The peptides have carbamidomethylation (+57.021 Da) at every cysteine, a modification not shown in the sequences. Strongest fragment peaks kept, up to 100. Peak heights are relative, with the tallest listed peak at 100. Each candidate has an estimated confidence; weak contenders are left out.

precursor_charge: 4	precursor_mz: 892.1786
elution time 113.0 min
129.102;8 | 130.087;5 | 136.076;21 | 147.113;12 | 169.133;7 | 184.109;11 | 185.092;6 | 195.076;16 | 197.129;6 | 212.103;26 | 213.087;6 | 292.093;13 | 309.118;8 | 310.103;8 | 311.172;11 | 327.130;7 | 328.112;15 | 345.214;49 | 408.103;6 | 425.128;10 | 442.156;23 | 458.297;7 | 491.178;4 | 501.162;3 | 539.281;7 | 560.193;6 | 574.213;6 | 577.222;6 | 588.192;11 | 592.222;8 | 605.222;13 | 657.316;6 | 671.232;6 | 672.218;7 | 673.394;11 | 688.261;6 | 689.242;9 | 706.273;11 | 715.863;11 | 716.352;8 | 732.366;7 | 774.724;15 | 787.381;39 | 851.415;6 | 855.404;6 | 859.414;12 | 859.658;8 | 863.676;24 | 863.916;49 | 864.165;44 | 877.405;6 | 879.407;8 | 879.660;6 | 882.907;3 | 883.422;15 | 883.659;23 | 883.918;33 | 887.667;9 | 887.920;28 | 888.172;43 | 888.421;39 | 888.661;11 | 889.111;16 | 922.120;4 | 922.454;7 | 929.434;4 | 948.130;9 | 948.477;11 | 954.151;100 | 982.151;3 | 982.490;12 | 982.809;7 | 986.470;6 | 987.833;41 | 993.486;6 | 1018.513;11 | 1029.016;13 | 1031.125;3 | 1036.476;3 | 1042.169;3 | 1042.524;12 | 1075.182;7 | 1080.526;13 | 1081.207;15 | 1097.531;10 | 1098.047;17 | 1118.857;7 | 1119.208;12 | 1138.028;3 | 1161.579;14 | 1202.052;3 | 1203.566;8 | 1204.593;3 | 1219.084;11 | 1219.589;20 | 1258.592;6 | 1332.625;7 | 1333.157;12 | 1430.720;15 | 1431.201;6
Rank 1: NPDDYTPVNIDGAHAQRVGDVQGQESESQLPTK
Conf.: 99%
Precursor error: +3.8 ppm; Intensity explained: 59%; Cleavages seen: 18 of 32; From protein: Deubiquitinating protein VCPIP1 (VCPIP1, Q96JH7); Protein positions: 659-691; Protein's organism: Homo sapiens; Residues whose order the peaks leave open: N1-P2, P7-I10, G12-A13, Q16-R17, V18-D20, V21-Q22, G23-Q24, E25-E27, S28-Q29, P31-T32
Fragment annotation: 129.102 y1-H2O, 130.087 y1-NH3, 136.076 imm Y, 147.113 y1, 169.133 int. PV-CO, 184.109 a2, 185.092 int. PD-CO, 195.076 b2-NH3, 197.129 int. PV, 212.103 b2, 213.087 int. PD, 309.118 b3-H2O, 310.103 b3-NH3, 311.172 int. PVN, 327.130 b3, 328.112 int. PDD, 345.214 y3, 425.128 b4-NH3, 442.156 b4, 458.297 y4, 491.178 int. PDDY, 539.281 int. PVNID, 577.222 a5, 588.192 b5-NH3, 592.222 int. PDDYT, 605.222 b5, 657.316 y12-H2O 2+, 673.394 y6, 688.261 b6-H2O, 689.242 b6-NH3, 706.273 b6, 715.863 y13 2+, 774.724 y22 3+, 851.415 y16 2+, 887.667 p-H2O 4+, 887.920 p-NH3 4+, 888.172 p-NH3 4+ 13C, 888.421 p-NH3 4+ 13C2, 954.151 y27 3+, 987.833 y28 3+, 993.486 y18 2+, 1018.513 y9, 1029.016 y19 2+, 1042.169 y29 3+, 1080.526 y30 3+, 1097.531 y20 2+, 1118.857 y31 3+, 1161.579 y22 2+, 1202.052 b23-NH3 2+, 1203.566 y11, 1219.084 y23 2+, 1219.589 y23 2+ 13C, 1430.720 y13

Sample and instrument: Sampled organism(s): Homo sapiens. Digestion: trypsin. The method of fragmentation was HCD.